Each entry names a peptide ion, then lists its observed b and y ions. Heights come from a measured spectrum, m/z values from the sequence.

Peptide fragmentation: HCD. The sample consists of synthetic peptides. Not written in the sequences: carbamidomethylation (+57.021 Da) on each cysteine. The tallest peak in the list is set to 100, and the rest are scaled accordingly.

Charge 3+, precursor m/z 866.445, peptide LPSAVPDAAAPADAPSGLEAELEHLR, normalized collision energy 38
175.119 / 22 "y1"
211.144 / 13 "b2"
288.203 / 7 "y2"
298.176 / 4 "b3"
369.213 / 3 "b4"
425.262 / 28 "y3"
468.282 / 3 "b5"
554.305 / 13 "y4"
627.328 / 4 "y11++"
667.389 / 21 "y5"
675.854 / 23 "y12++"
796.431 / 12 "y6"
867.468 / 39 "y7"
996.511 / 28 "y8"
1109.595 / 6 "y9"
1166.616 / 16 "y10"
1176.589 / 4 "b13"
1253.648 / 13 "y11"
1350.701 / 100 "y12"
1536.765 / 5 "y14"
1704.855 / 4 "y16"

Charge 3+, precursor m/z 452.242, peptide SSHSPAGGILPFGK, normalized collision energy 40
147.113 / 18 "y1"
204.134 / 56 "y2"
224.631 / 13 "y4++"
248.611 / 3 "b5++"
284.130 / 3 "b6++"
312.130 / 19 "b3"
312.640 / 2 "b7++"
351.203 / 41 "y3"
399.162 / 43 "b4"
448.255 / 100 "y4"
496.215 / 2 "b5"
561.340 / 25 "y5"
567.252 / 4 "b6"
624.274 / 2 "b7"
681.295 / 29 "b8"
788.466 / 3 "y8"
794.379 / 11 "b9"

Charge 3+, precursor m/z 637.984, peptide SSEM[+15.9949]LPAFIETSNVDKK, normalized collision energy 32
147.113 / 12 "y1"
175.071 / 19 "b2"
275.208 / 34 "y2"
304.114 / 10 "b3"
345.693 / 2 "y6++"
390.235 / 12 "y3"
396.217 / 7 "y7++"
451.149 / 16 "b4"
460.738 / 5 "y8++"
489.303 / 4 "y4"
564.233 / 11 "b5"
590.814 / 9 "y10++"
603.346 / 9 "y5"
626.333 / 8 "y11++"
661.286 / 2 "b6"
674.859 / 100 "y12++"
690.378 / 22 "y6"
731.401 / 29 "y13++"
732.323 / 6 "b7"
791.426 / 44 "y7"
804.919 / 7 "y14++"
869.440 / 5 "y15++"
879.392 / 14 "b8"
883.419 / 2 "b16++"
920.468 / 50 "y8"
992.476 / 1 "b9"
1033.552 / 23 "y9"
1121.518 / 1 "b10"
1180.621 / 13 "y10"
1251.658 / 6 "y11"
1348.711 / 16 "y12"
1461.795 / 1 "y13"

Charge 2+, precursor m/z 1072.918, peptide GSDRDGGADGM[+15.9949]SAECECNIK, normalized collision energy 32
147.113 / 8 "y1"
374.240 / 11 "y3"
416.189 / 4 "b4"
531.216 / 35 "b5"
534.270 / 25 "y4"
588.237 / 4 "b6"
645.259 / 2 "b7"
663.313 / 7 "y5"
716.296 / 11 "b8"
823.344 / 21 "y6"
831.323 / 100 "b9"
886.301 / 3 "b17++"
888.344 / 3 "b10"
952.386 / 8 "y7"
999.865 / 19 "b19++"
1000.891 / 8 "y18++"
1023.423 / 4 "y8"
1035.380 / 13 "b11"
1110.455 / 8 "y9"
1193.449 / 8 "b13"
1314.512 / 25 "y11"
1322.491 / 13 "b14"
1614.619 / 3 "y15"

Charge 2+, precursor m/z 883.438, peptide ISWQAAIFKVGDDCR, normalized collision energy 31
175.119 / 6 "y1"
201.123 / 6 "b2"
335.150 / 91 "y2"
387.203 / 3 "b3"
450.177 / 26 "y3"
498.732 / 2 "y8++"
515.261 / 9 "b4"
565.203 / 3 "y4"
586.298 / 10 "b5"
590.793 / 6 "y10++"
622.225 / 36 "y5"
626.311 / 12 "y11++"
657.336 / 24 "b6"
690.340 / 15 "y12++"
721.293 / 39 "y6"
770.420 / 7 "b7"
783.380 / 30 "y13++"
826.896 / 29 "y14++"
849.388 / 36 "y7"
917.488 / 2 "b8"
996.457 / 100 "y8"
1109.541 / 48 "y9"
1144.651 / 11 "b10"
1180.578 / 66 "y10"
1251.615 / 53 "y11"
1379.674 / 15 "y12"
1431.727 / 17 "b13"

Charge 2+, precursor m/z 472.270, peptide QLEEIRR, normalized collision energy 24
175.119 / 100 "y1"
242.150 / 23 "b2"
287.177 / 33 "y4++"
331.220 / 9 "y2"
351.698 / 17 "y5++"
371.193 / 10 "b3"
408.240 / 17 "y6++"
444.304 / 38 "y3"
500.235 / 14 "b4"
573.347 / 28 "y4"
702.389 / 44 "y5"
769.420 / 54 "b6"

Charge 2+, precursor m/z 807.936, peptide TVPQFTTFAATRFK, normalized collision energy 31
147.113 / 8 "y1"
201.123 / 7 "b2"
551.330 / 3 "y4"
622.367 / 9 "y5"
659.351 / 4 "y11++"
693.404 / 9 "y6"
707.878 / 100 "y12++"
840.473 / 13 "y7"
941.520 / 14 "y8"
1042.568 / 23 "y9"
1189.636 / 32 "y10"
1414.748 / 14 "y12"

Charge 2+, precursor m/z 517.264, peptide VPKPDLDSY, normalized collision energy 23
182.081 / 39 "y1"
197.128 / 8 "b2"
269.113 / 38 "y2"
325.223 / 6 "b3"
383.211 / 5 "b7++"
384.140 / 3 "y3"
426.727 / 19 "b8++"
467.729 / 100 "y8++"
497.224 / 1 "y4"
537.303 / 3 "b5"
650.387 / 10 "b6"
709.304 / 14 "y6"
765.414 / 45 "b7"
837.399 / 20 "y7"
852.446 / 51 "b8"
934.452 / 56 "y8"

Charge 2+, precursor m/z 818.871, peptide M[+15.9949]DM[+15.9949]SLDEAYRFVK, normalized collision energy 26
147.113 / 33 "y1"
246.181 / 8 "y2"
263.070 / 22 "b2"
393.250 / 8 "y3"
410.105 / 26 "b3"
497.137 / 19 "b4"
549.351 / 24 "y4"
610.221 / 7 "b5"
622.750 / 28 "b10++"
687.840 / 100 "y11++"
696.284 / 45 "b11++"
712.414 / 21 "y5"
725.248 / 24 "b6"
745.353 / 10 "y12++"
745.818 / 11 "b12++"
783.451 / 37 "y6"
912.494 / 64 "y7"
1027.521 / 72 "y8"
1140.605 / 29 "y9"
1227.637 / 33 "y10"
1490.629 / 9 "b12"

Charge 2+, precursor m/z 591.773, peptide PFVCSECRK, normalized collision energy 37
147.113 / 7 "y1"
245.128 / 100 "b2"
303.214 / 4 "y2"
344.197 / 12 "b3"
420.179 / 16 "y6++"
463.245 / 25 "y3"
469.713 / 10 "y7++"
504.228 / 2 "b4"
518.721 / 1 "b8++"
543.247 / 10 "y8++"
592.287 / 19 "y4"
679.319 / 33 "y5"
720.302 / 1 "b6"
839.350 / 98 "y6"
938.418 / 92 "y7"
1085.487 / 47 "y8"